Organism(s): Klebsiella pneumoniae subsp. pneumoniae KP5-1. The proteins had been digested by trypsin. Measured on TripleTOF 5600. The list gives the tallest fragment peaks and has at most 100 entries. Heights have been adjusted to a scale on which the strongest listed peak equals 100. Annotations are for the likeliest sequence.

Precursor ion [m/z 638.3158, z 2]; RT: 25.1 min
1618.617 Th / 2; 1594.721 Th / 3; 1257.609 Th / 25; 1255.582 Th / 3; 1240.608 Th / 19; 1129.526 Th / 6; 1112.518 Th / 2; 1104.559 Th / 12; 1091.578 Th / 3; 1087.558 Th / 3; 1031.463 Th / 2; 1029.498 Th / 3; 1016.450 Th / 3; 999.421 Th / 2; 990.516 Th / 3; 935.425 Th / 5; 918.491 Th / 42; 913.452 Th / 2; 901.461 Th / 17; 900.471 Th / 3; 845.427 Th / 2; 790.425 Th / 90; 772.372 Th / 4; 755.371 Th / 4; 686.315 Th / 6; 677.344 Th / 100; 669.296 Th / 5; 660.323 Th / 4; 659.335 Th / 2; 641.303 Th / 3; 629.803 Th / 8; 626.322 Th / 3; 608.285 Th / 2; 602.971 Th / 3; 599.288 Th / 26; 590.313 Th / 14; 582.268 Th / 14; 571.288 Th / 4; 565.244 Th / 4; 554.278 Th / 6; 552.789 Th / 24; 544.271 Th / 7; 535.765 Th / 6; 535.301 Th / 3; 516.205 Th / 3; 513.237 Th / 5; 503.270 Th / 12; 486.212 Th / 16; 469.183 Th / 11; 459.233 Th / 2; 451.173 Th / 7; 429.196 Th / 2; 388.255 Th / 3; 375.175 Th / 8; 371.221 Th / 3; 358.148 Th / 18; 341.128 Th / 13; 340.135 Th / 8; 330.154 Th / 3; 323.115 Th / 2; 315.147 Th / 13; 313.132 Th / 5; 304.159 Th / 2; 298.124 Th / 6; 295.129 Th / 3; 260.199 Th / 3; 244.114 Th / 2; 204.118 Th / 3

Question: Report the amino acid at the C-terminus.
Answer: K = lysine.

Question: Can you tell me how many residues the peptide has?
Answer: 11 residues long.

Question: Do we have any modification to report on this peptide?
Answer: No, there is none to report.

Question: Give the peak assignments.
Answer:
mz,ion
260.199,y2 +LK
388.255,y3 +Q
503.270,y4 +D
590.313,y5 +S
677.344,y6 +S
790.425,y7 +I
918.491,y8 +Q
1104.559,y9 +W
552.789,y9 2+
358.148,b3 +GNW
486.212,b4 +Q
599.288,b5 +I
686.315,b6 +S
1016.450,b9 +SDQ
1129.526,b10 +L
371.221,y3-NH3
659.335,y6-H2O
660.323,y6-NH3
900.471,y8-H2O
901.461,y8-NH3
1087.558,y9-NH3
544.271,y9-NH3 2+
340.135,b3-H2O
341.128,b3-NH3
469.183,b4-NH3
582.268,b5-NH3
669.296,b6-NH3
999.421,b9-NH3
1112.518,b10-NH3
330.154,a3
629.803,parent-NH3 2+
315.147,WQ internal

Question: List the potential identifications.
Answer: {"GNWQISSDQLK": "99%"}

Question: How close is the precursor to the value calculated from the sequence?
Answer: The theoretical m/z is 638.3200, which gives an error of -6.6 ppm.

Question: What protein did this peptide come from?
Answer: DUF4432 domain-containing protein (B6I68_20890, A0A9Q6EW21), residues 35 to 45; number of other genes with the same peptide: 1.

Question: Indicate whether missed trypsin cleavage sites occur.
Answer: None.

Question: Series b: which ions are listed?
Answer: b3, b4, b5, b6, b9 and b10.